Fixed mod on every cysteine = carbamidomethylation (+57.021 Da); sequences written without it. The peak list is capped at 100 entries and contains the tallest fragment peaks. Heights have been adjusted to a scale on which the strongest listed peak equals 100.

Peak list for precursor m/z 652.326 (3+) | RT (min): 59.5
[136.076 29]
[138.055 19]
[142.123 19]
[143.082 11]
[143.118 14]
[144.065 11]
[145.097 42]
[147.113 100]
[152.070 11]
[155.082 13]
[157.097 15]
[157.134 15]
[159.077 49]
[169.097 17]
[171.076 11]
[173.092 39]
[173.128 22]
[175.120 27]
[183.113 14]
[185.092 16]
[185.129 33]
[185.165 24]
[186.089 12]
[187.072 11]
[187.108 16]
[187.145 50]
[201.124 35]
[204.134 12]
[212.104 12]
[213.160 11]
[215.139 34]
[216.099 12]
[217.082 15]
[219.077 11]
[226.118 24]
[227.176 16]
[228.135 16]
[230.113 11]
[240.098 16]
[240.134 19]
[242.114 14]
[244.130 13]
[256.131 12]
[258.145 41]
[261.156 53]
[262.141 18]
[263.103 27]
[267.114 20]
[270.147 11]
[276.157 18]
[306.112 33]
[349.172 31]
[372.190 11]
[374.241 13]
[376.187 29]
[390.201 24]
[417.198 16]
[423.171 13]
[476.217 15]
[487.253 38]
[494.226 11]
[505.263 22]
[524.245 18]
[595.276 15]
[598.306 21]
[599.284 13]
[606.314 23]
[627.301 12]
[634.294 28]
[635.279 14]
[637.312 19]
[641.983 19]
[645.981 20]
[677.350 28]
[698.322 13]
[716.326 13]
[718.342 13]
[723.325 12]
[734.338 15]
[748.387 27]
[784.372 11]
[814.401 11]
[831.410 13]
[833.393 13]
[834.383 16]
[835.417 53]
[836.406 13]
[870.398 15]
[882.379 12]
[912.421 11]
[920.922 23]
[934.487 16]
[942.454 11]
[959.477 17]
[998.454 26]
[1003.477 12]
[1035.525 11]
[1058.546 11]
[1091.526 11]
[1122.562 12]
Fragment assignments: a2 at 145.097, y1 at 147.113, b2-H2O at 155.082, b2 at 173.092, int. SAA-H2O at 212.104, int. SAA at 230.113, int. VSA-H2O at 240.134, y2-H2O at 244.130, b3-H2O at 256.131, int. VSA at 258.145, y2 at 262.141, y3 at 349.172, int. GSQV at 372.190, y5-H2O at 487.253, y5 at 505.263, y6 at 606.314, y7 at 677.350, b8-H2O at 716.326, b8 at 734.338, y8 at 748.387, b9 at 833.393, y9 at 835.417, y10 at 934.487, b11-H2O at 1003.477, y11 at 1035.525, y12 at 1122.562
ID: TATTSGSQVSTVSAATGVSDK, 99%
Monoisotopic mass: 1953.9491 Da
Bond coverage: 13 of 20
Protein: Major sperm protein (CELE_F53B6.4, Q9XVN1)
Measured neutral mass: 1953.956 Da
Looks chimeric with: ITGDNEEHVQLNDVEGGK/3 at m/z 651.98, with y2 at 204.134, b2 at 215.139, y3 at 261.156, y4 at 390.201, y7 at 718.342, y9 at 959.477, y10 at 1058.546

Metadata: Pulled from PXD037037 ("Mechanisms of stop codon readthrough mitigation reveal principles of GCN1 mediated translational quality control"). Species in the dataset: Caenorhabditis elegans and Homo sapiens. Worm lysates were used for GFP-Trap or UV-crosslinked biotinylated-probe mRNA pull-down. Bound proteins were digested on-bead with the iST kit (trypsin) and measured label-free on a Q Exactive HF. The proteins had been digested by trypsin. Peptides were fragmented with HCD and the spectra were recorded on Q Exactive HF.